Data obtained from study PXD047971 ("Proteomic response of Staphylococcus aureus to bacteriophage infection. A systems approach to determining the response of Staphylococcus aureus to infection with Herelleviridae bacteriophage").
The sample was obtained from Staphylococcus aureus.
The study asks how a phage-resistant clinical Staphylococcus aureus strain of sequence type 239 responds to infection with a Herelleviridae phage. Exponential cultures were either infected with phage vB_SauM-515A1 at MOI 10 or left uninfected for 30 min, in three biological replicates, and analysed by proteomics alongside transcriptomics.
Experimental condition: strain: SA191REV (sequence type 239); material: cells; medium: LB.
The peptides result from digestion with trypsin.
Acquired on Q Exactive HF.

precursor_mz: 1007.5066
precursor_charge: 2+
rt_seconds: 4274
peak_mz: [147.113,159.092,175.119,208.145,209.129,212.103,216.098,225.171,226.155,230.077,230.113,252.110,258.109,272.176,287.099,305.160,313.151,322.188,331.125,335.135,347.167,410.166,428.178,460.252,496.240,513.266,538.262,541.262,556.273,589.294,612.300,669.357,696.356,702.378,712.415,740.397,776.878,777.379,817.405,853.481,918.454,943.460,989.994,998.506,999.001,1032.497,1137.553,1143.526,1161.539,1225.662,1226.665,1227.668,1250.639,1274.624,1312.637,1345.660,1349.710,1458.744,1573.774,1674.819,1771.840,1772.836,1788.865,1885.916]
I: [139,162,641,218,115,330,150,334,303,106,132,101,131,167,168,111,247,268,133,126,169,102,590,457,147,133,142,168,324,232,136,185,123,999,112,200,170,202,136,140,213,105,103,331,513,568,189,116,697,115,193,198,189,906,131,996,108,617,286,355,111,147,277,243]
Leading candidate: KPNTDLALENTDIELGDR (99%)
Mods: none
Precursor error: -1.4 ppm
Matched intensity: 77%
Bonds covered: 16 of 17
Observed mass: 2012.999 Da
Residues the ladder does not order: G16-D17
What each peak is: 702.378 (y6), 1345.660 (y12), 1274.624 (y11), 1161.539 (y10), 175.119 (y1), 1458.744 (y13), 428.178 (int PNTD), 1032.497 (y9), 999.001 (precursor-NH3 2+), 460.252 (y4), 1674.819 (y15), 998.506 (precursor-H2O 2+), 212.103 (int PN), 556.273 (b5), 226.155 (b2), 1573.774 (y14), 1788.865 (y16), 322.188 (b3-H2O), 313.151 (int PNT), 1885.916 (y17), 589.294 (y5), 208.145 (b2-H2O), 918.454 (y8), 740.397 (b7), 669.357 (b6), 347.167 (y3), 541.262 (int PNTDL), 216.098 (int NT), 1772.836 (y16-NH3 isotope), 538.262 (b5-H2O), 853.481 (b8), 817.405 (y7), 612.300 (int PNTDLA), 331.125 (int NTD), 1312.637 (b12), 1143.526 (y10-H2O), 209.129 (b2-NH3), 1771.840 (y16-NH3), 943.460 (y17 2+)